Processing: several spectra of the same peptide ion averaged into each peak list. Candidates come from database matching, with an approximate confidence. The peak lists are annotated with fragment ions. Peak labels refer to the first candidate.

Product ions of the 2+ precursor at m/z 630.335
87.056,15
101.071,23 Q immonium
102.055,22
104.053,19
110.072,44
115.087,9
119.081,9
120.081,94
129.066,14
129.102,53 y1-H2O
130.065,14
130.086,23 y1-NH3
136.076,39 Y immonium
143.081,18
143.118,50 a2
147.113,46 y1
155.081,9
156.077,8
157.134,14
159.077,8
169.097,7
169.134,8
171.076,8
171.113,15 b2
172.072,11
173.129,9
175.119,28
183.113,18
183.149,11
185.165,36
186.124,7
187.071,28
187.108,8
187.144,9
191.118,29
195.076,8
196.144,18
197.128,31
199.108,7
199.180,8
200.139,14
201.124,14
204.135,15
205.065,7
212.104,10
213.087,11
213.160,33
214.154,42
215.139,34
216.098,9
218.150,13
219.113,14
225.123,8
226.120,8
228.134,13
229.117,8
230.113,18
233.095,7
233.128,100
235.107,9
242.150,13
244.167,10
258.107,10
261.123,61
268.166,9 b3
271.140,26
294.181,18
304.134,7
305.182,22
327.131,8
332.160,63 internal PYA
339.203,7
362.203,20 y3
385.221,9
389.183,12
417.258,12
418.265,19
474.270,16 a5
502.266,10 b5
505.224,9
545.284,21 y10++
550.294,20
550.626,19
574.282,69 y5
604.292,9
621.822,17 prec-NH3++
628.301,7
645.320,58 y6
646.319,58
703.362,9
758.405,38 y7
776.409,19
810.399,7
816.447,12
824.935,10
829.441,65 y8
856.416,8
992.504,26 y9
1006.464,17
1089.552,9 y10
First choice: GLPYAIAPDSQK, 99%
PTMs: none; Elemental formula: C57H90N14O18; Explained intensity: 32%; Protein match: Phosphoethanolamine transferase EptA (eptA, P30845); Protein positions: 469-480; Taxon: Escherichia coli

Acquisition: Species: Escherichia coli. Ion dissociation was performed by HCD.